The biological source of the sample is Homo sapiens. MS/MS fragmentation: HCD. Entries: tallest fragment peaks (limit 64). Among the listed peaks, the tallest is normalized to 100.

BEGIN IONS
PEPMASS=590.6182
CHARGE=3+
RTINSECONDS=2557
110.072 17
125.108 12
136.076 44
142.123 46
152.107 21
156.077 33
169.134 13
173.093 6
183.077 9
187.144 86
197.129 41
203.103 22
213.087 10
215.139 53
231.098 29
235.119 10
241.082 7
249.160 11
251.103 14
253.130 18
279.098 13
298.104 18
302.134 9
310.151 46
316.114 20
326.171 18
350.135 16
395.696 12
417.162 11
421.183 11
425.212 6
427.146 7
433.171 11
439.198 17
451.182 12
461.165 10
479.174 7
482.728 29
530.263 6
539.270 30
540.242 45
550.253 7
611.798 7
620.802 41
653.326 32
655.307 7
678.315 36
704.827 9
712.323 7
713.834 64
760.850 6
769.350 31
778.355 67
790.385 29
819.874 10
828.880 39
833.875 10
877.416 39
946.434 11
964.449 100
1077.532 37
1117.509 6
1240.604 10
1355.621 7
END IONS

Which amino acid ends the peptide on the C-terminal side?
Histidine (H)

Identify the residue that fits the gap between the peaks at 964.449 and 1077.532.
Gap 113.083: leucine or isoleucine (L/I), residue mass 113.084.

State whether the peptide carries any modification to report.
Negative.

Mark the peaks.
110.072  imm(H)
136.076  imm(Y)
156.077  y1
187.144  a2
197.129  b2-H2O
203.103  internal TE-CO
213.087  internal TE-H2O
215.139  b2
231.098  internal TE
235.119  y2-H2O
251.103  internal DY-CO
253.130  y2
279.098  internal DY
298.104  internal EAD-H2O
302.134  internal TEA
310.151  y3
316.114  internal EAD
326.171  b3-H2O
350.135  internal ADY
395.696  y7^2
417.162  internal TEAD
421.183  y4-H2O
425.212  internal LSSH
439.198  y4
479.174  internal EADY
482.728  y9^2
530.263  y10-H2O^2
539.270  y10^2
540.242  y5
550.253  b10-H2O^2
611.798  y11-H2O^2
620.802  y11^2
653.326  y6
678.315  y12^2
704.827  y13-H2O^2
713.834  y13^2
769.350  y14-H2O^2
778.355  y14^2
790.385  y7
819.874  y15-H2O^2
828.880  y15^2
877.416  y8
946.434  y9-H2O
964.449  y9
1077.532  y10
1117.509  b10
1240.604  y11
1355.621  y12

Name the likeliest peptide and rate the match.
LTEADYLSSHLTEGPH, 99%

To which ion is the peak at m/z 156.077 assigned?
It is y1 at m/z 156.077: the last residue (H), charge 1+.

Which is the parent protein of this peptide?
Tudor-interacting repair regulator protein (NUDT16L1, Q9BRJ7), residues 91 to 106.